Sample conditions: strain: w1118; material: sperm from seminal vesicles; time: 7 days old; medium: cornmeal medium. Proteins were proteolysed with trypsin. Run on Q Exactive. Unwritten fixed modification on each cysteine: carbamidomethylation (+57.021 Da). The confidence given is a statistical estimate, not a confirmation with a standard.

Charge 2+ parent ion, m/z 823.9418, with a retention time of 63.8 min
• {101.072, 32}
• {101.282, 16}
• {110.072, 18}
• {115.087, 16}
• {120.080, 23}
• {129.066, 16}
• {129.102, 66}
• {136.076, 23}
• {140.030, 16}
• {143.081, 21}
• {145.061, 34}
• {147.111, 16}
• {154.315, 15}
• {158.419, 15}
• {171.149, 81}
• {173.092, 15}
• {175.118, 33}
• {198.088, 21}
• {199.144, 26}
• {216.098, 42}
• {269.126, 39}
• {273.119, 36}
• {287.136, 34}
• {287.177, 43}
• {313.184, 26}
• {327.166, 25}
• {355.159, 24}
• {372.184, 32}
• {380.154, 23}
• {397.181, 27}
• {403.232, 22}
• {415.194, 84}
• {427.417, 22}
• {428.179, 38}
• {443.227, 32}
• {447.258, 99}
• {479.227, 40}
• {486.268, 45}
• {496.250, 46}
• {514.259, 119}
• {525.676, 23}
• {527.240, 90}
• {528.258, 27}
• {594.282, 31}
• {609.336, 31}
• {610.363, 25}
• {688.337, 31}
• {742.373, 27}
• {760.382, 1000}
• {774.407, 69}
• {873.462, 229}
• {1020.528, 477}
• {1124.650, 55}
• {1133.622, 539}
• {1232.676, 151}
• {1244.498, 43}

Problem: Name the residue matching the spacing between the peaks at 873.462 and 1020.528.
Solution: A gap of 147.066 fits phenylalanine (F), residue mass 147.068.

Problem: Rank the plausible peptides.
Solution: AAGSQVIFIPTDNVSK 99%

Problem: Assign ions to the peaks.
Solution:
- 101.072: imm. Q
- 115.087: a2
- 120.080: imm. F
- 129.066: int. AG
- 129.102: y1-H2O
- 143.081: b2
- 145.061: int. GS
- 147.111: y1
- 198.088: int. SQ-H2O
- 216.098: int. SQ
- 269.126: b4-H2O
- 273.119: int. GSQ
- 287.136: b4
- 372.184: int. GSQV
- 397.181: b5-H2O
- 415.194: b5
- 447.258: y4
- 486.268: a6
- 496.250: b6-H2O
- 514.259: b6
- 527.240: int. PTDNV
- 609.336: b7-H2O
- 742.373: y7-H2O
- 760.382: y7
- 774.407: b8
- 873.462: y8
- 1020.528: y9
- 1133.622: y10
- 1232.676: y11

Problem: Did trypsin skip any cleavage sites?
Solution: None.

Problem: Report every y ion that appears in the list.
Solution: y1, y4, y7, y8, y9, y10 and y11.